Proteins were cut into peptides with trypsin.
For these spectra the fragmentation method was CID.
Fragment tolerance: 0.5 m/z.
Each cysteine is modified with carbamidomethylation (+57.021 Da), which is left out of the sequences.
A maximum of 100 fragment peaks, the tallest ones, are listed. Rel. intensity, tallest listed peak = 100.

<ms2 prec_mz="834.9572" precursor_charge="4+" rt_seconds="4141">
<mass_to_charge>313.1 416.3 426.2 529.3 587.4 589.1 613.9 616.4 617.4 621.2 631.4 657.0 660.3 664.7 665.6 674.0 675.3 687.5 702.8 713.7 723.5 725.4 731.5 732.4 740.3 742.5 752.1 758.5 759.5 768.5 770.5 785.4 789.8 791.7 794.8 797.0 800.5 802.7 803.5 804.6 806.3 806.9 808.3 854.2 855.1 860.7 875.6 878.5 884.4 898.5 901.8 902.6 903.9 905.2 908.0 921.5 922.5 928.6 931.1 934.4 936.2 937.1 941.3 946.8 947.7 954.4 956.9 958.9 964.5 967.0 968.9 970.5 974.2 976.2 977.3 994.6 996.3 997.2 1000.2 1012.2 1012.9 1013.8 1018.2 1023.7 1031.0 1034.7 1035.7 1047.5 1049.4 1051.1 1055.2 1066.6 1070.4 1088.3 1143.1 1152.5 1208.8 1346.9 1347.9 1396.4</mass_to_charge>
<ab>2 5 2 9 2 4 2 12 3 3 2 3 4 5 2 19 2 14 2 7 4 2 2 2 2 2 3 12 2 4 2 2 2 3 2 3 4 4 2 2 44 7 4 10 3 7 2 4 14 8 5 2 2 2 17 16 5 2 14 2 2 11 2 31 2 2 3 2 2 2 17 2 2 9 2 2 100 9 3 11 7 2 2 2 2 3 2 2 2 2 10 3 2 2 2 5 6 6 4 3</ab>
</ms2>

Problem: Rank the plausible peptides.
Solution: RTLPSPPPEEAHLPLAGQVPSQLYAASLLQR
Reliability: firm
Other contenders: nothing close

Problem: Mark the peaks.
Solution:
416.3 → y(3)
529.3 → y(4)
616.4 → y(5)
687.5 → y(6)
758.5 → y(7)
921.5 → y(8)
1034.7 → y(9)
1346.9 → y(12)
674.0 → y(12)^2
723.5 → y(13)^2
657.0 → b(12)^2
854.2 → b(16)^2
946.8 → b(18)^2
996.3 → b(19)^2
1088.3 → b(21)^2
1208.8 → b(23)^2
806.3 → b(23)^3
884.4 → b(25)^3
937.1 → b(27)^3
908.0 → y(17)^2 or b(26)^3
1055.2 → b(30)^3 or y(30)-18^3
617.4 → y(5) 13C
759.5 → y(7) 13C
922.5 → y(8) 13C
1035.7 → y(9) 13C
1347.9 → y(12) 13C

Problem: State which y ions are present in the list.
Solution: y3, y4, y5, y6, y7, y8, y9, y12 and y13.